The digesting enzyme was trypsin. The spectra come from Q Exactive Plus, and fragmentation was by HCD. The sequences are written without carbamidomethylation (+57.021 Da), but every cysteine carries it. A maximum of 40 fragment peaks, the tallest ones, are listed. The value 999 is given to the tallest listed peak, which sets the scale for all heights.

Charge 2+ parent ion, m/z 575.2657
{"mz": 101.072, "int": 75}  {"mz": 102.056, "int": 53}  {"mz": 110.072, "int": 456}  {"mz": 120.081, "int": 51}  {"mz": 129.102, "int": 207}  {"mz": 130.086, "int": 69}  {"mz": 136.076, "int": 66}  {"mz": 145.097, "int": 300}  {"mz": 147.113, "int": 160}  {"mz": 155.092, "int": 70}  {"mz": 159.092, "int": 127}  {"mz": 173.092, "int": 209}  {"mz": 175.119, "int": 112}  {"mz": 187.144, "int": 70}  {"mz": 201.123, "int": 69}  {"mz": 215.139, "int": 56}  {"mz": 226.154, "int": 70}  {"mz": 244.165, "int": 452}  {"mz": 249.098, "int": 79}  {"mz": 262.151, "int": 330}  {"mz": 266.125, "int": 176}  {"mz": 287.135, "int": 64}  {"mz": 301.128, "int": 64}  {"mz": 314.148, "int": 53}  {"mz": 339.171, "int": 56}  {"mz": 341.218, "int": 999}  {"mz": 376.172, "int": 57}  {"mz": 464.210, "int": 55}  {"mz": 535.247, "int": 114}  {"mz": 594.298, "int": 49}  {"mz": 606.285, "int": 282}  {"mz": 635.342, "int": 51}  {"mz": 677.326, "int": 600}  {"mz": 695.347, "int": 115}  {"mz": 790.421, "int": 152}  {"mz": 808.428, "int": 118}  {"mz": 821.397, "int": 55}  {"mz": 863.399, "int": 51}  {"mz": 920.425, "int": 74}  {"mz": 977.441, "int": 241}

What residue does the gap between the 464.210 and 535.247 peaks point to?
They sit 71.037 apart, and that matches alanine (A) (residue mass 71.037).

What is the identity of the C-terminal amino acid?
Residue: arginine (R).

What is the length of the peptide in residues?
Length: 12 residues.

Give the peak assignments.
175.119 [y1], 262.151 [y2], 464.210 [y4], 535.247 [y5], 606.285 [y6], 677.326 [y7], 863.399 [y8], 920.425 [y9], 977.441 [y10], 173.092 [b2], 287.135 [b4], 145.097 [a2], 301.128 [int(GGW)], 159.092 [W immonium]

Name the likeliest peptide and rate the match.
- TAGGWAAASDSR 0.99

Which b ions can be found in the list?
b2 and b4.

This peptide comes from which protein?
Glutathione hydrolase 1 proenzyme (GGT1, P19440), residues 550 to 561 (other genes whose proteins hold it: 3).